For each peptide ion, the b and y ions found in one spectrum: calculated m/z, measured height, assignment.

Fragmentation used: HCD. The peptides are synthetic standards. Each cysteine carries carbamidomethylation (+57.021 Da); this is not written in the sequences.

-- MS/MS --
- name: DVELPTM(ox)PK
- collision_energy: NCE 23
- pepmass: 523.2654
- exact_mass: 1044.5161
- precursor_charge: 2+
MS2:
    147.11(2%) (y1)
    215.10(35%) (b2)
    244.17(4%) (y2)
    295.15(10%) (y5++)
    344.15(62%) (b3)
    351.70(2%) (y6++)
    391.20(1%) (y3)
    416.22(4%) (y7++)
    457.23(18%) (b4)
    492.25(2%) (y4)
    589.30(100%) (y5)
    702.39(28%) (y6)
    831.43(43%) (y7)

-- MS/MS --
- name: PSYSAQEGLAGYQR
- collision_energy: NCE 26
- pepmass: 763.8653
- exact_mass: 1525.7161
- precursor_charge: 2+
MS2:
    175.12(18%) (y1)
    185.09(48%) (b2)
    303.18(20%) (y2)
    348.16(37%) (b3)
    435.19(37%) (b4)
    466.24(12%) (y3)
    506.22(26%) (b5)
    511.26(4%) (y9++)
    523.26(87%) (y4)
    546.78(4%) (y10++)
    590.29(4%) (y11++)
    594.30(81%) (y5)
    634.28(32%) (b6)
    671.82(22%) (y12++)
    707.38(22%) (y6)
    715.34(6%) (y13++)
    820.35(8%) (b8)
    893.45(97%) (y8)
    933.43(17%) (b9)
    1004.47(30%) (b10)
    1021.51(100%) (y9)
    1061.49(3%) (b11)
    1092.54(67%) (y10)
    1179.58(74%) (y11)
    1224.55(3%) (b12)
    1342.64(37%) (y12)
    1352.61(5%) (b13)
    1429.67(27%) (y13)

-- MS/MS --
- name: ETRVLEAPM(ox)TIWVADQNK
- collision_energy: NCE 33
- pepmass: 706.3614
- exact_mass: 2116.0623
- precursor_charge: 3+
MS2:
    147.11(10%) (y1)
    195.11(3%) (y3++)
    261.16(12%) (y2)
    387.20(5%) (b3)
    389.21(10%) (y3)
    400.22(6%) (b7++)
    448.75(13%) (b8++)
    486.27(2%) (b4)
    487.26(1%) (y8++)
    504.24(17%) (y4)
    522.26(7%) (b9++)
    572.79(6%) (b10++)
    575.28(45%) (y5)
    599.35(12%) (b5)
    659.83(5%) (y11++)
    674.35(39%) (y6)
    722.37(6%) (b12++)
    728.39(38%) (b6)
    799.43(100%) (b7)
    860.43(77%) (y7)
    973.51(8%) (y8)
    1043.52(7%) (b9)
    1074.56(13%) (y9)
    1144.57(9%) (b10)
    1221.59(2%) (y10)
    1257.65(8%) (b11)

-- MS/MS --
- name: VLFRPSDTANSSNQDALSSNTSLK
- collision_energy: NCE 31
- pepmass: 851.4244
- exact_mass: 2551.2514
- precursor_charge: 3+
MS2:
    147.11(11%) (y1)
    213.16(20%) (b2)
    260.20(9%) (y2)
    347.23(19%) (y3)
    360.23(2%) (b3)
    448.28(15%) (y4)
    458.75(6%) (b8++)
    494.27(5%) (b9++)
    516.33(31%) (b4)
    551.29(10%) (b10++)
    562.32(14%) (y5)
    594.80(12%) (b11++)
    638.32(1%) (b12++)
    649.35(36%) (y6)
    695.34(3%) (b13++)
    700.41(3%) (b6)
    736.38(100%) (y7)
    759.37(9%) (b14++)
    815.44(30%) (b7)
    816.88(3%) (b15++)
    849.47(49%) (y8)
    852.40(6%) (b16++)
    916.49(18%) (b8)
    920.50(42%) (y9)
    987.53(43%) (b9)
    1035.53(41%) (y10)
    1101.57(33%) (b10)
    1163.59(10%) (y11)
    1188.60(11%) (b11)
    1275.63(13%) (b12)
    1277.63(9%) (y12)
    1364.67(5%) (y13)
    1389.68(8%) (b13)
    1451.70(2%) (y14)

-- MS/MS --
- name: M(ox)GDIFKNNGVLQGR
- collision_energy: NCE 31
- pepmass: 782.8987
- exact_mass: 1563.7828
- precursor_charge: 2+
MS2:
    175.12(29%) (y1)
    205.06(22%) (b2)
    232.14(18%) (y2)
    320.09(59%) (b3)
    360.20(17%) (y3)
    433.18(19%) (b4)
    473.28(27%) (y4)
    493.28(14%) (y9++)
    566.81(20%) (y10++)
    572.35(4%) (y5)
    580.24(9%) (b5)
    623.36(20%) (y11++)
    629.37(20%) (y6)
    680.87(11%) (y12++)
    708.34(3%) (b6)
    709.38(15%) (y13++)
    743.42(30%) (y7)
    822.38(6%) (b7)
    857.46(100%) (y8)
    985.55(64%) (y9)
    1092.51(4%) (b10)
    1132.62(65%) (y10)
    1205.60(3%) (b11)
    1245.71(12%) (y11)
    1390.68(4%) (b13)
    1417.75(3%) (y13)

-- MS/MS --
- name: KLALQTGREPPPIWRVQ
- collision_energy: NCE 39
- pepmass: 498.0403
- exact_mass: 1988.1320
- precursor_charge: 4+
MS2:
    147.08(7%) (y1)
    242.19(3%) (b2)
    246.14(4%) (y2)
    277.69(2%) (b5++)
    313.22(5%) (b3)
    399.73(1%) (y6++)
    402.25(9%) (y3)
    426.31(6%) (b4)
    434.77(5%) (b8++)
    499.29(100%) (b9++)
    547.82(90%) (b10++)
    554.37(1%) (b5)
    588.33(85%) (y4)
    596.35(8%) (b11++)
    701.41(22%) (y5)
    718.39(2%) (y12++)
    782.42(5%) (y13++)
    798.46(21%) (y6)

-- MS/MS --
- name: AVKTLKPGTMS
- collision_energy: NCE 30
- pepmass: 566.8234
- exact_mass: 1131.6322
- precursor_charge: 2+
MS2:
    106.05(9%) (y1)
    171.11(21%) (b2)
    237.09(8%) (y2)
    299.21(9%) (b3)
    400.26(17%) (b4)
    481.77(100%) (y9++)
    492.21(66%) (y5)
    513.34(7%) (b5)
    514.30(8%) (b10++)
    531.30(10%) (y10++)
    620.31(21%) (y6)
    641.43(5%) (b6)
    733.39(24%) (y7)
    834.44(74%) (y8)
    896.56(4%) (b9)
    962.53(41%) (y9)